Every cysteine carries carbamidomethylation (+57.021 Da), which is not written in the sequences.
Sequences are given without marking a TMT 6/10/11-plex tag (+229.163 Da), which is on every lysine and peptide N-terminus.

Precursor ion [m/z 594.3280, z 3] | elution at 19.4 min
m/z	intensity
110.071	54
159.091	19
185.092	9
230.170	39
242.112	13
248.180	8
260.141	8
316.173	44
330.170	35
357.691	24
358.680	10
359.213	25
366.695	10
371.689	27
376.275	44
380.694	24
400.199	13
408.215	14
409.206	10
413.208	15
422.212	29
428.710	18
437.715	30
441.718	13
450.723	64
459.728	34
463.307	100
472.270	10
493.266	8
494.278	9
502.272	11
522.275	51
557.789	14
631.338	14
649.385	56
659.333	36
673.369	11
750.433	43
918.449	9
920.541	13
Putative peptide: EYHTTGLTWSK 99%
Mods: only the fixed ones | Elemental formula: C76[13C]8H127N17[15N]2O23 | Mass error: +3.4 ppm | Matched intensity: 73% | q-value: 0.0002 | Taxon: Gallus gallus | Measured neutral mass: 1779.962 Da
Peaks accounted for:
immonium H	110.071
immonium W	159.091
whole tag	230.170
b(3)²⁺	330.170
b(1)	359.213
b(4)-H2O²⁺	371.689
y(1)	376.275
b(4)²⁺	380.694
b(5)-H2O²⁺	422.212
b(6)-H2O²⁺	450.723
b(6)²⁺	459.728
y(2)	463.307
a(2)	494.278
b(2)	522.275
b(8)-H2O²⁺	557.789
a(3)	631.338
y(3)	649.385
b(3)	659.333
y(4)	750.433
b(6)	918.449
y(6)	920.541

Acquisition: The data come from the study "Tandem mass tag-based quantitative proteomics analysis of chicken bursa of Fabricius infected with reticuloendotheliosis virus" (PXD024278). This one is from Gallus gallus. The study examines how reticuloendotheliosis virus infection changes the proteome of the chicken bursa of Fabricius over time. Uninfected control chickens were compared with chickens 7, 14, 21 and 28 days after intraperitoneal infection, three chickens per group, using TMT labelling with all groups pooled in each multiplexed set. Conditions of this sample: strain: specific-pathogen-free chicken; material: bursa of Fabricius; fraction: 5. The digesting enzyme was trypsin. Instrument: Q Exactive Plus; fragmentation: HCD.